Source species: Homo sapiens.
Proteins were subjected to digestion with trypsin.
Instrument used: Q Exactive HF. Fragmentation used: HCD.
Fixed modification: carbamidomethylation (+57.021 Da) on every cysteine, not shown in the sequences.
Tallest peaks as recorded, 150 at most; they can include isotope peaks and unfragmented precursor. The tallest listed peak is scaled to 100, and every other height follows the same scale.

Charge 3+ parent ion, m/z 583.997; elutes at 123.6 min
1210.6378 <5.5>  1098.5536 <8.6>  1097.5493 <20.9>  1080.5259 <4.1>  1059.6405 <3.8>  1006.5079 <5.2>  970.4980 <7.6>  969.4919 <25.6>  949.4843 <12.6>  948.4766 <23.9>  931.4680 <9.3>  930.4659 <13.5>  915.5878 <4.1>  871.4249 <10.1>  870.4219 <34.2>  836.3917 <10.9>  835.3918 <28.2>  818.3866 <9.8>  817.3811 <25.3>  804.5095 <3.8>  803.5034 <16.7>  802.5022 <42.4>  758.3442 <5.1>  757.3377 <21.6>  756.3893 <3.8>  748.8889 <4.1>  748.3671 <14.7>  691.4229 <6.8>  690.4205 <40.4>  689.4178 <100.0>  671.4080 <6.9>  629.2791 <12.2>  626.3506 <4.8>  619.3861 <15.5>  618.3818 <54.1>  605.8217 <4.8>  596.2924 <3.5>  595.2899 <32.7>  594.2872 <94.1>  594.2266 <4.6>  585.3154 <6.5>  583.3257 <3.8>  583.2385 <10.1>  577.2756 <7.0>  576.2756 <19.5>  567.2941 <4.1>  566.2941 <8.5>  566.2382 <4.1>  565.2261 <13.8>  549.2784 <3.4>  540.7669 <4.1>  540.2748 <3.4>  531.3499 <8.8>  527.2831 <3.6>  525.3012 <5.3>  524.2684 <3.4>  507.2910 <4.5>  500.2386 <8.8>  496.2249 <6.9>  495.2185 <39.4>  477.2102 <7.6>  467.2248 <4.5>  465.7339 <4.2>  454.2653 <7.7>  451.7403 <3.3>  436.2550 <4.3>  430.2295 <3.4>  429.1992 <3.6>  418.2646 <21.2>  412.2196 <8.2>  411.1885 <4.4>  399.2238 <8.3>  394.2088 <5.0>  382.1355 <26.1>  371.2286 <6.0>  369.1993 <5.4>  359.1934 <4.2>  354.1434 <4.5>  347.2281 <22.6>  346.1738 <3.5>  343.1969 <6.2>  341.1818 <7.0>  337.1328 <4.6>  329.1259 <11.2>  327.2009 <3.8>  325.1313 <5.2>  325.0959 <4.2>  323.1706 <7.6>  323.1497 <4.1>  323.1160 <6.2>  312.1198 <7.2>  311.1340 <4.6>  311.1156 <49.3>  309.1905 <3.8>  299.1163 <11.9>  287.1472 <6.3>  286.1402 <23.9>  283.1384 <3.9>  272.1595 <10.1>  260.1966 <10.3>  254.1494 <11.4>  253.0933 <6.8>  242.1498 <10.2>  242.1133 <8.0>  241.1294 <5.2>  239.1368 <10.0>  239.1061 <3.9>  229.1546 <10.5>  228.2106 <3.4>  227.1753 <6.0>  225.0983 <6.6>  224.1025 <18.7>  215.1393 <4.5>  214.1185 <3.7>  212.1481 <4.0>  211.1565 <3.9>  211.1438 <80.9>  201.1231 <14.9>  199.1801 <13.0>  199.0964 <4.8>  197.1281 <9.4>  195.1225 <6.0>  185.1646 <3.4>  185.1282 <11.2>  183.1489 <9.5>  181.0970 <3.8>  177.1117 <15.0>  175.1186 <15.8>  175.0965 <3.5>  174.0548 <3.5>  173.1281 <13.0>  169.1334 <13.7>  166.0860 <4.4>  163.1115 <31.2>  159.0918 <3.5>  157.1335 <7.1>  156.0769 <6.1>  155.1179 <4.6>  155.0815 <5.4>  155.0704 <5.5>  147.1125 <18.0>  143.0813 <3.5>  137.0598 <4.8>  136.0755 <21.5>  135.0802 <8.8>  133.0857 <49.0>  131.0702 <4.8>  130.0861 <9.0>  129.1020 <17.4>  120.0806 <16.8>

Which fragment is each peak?
y1 147.1125
y2 260.1966
y3 347.2281
y4 418.2646
y5 531.3499
y6 618.3818
y7 689.4178
y8 802.5022
y9 915.5878
y11 1059.6405
b2 253.0933
b3 382.1355
b4 495.2185
b5 594.2872
b6^2 346.1738
b7 748.3671
b8 835.3918
b9 948.4766
y1-18 129.1020
y1-17 130.0861
y4-17^2 201.1231
y7-18 671.4080
b4-18 477.2102
b4-18^2 239.1061
b5-18 576.2756
b8-18 817.3811
b9-18 930.4659
b9-18^2 465.7339
a2 225.0983
a3 354.1434
a4 467.2248
a5 566.2941
internal-PG 155.0815
internal-IA-28 157.1335
internal-VP-28 169.1334
internal-IA 185.1282
internal-VP 197.1281
internal-LI-28 199.1801
internal-PGS-18 224.1025
internal-LI 227.1753
internal-PGS 242.1133
internal-VPG 254.1494
internal-IAS 272.1595
internal-VPGS 341.1818
internal-ASIA 343.1969
internal-SIAS 359.1934
internal-GSLI 371.2286
b4 isotope 496.2249
a5 isotope 567.2941
b5-18 isotope 577.2756
b5 isotope 595.2899
b5 2nd isotope 596.2924
y6 isotope 619.3861
y7 isotope 690.4205
y7 2nd isotope 691.4229
y8 isotope 803.5034
y8 2nd isotope 804.5095
b8-18 isotope 818.3866
b8 isotope 836.3917
b9-18 isotope 931.4680
b9 isotope 949.4843

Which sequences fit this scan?
N[Deamidated]HEIVPGSLIASIASLK, probability 0.99